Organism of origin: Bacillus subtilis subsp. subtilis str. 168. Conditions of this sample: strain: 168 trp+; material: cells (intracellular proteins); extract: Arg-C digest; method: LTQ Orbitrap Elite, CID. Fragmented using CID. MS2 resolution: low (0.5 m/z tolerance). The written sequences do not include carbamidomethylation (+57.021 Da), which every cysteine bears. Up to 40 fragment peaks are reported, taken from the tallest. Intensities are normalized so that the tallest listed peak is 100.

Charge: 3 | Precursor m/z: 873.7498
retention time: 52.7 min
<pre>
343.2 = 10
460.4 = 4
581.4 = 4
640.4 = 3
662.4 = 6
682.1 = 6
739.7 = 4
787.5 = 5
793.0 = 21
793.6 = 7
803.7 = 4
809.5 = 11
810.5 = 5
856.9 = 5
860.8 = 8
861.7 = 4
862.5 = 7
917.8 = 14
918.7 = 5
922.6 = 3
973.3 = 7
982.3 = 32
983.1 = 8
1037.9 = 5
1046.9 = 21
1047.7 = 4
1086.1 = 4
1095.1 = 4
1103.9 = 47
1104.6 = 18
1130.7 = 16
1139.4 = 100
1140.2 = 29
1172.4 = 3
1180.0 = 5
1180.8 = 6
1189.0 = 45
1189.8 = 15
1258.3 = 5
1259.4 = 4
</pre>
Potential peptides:
  NEVANEENNQDALQKLFSDIATR (near certain)
Modifications: none
Monoisotopic mass: 2618.2572 Da
Precursor error: -11.3 ppm
Explained intensity: 67%
Bonds covered: 14 of 22
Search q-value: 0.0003
Source protein: Large ribosomal subunit protein bL17 (rplQ, P20277)
Ion assignments: 343.2 (b_3), 460.4 (y_4), 640.4 (b_6-NH3), 662.4 (y_6), 682.1 (y_12++), 739.7 (y_13++), 793.0 (y_21+++), 803.7 (y_14++), 809.5 (y_7), 810.5 (y_7 iso1), 860.8 (y_15++), 917.8 (y_16++), 922.6 (y_8), 982.3 (y_17++), 1046.9 (y_18++), 1103.9 (y_19++), 1139.4 (y_20++), 1189.0 (y_21++)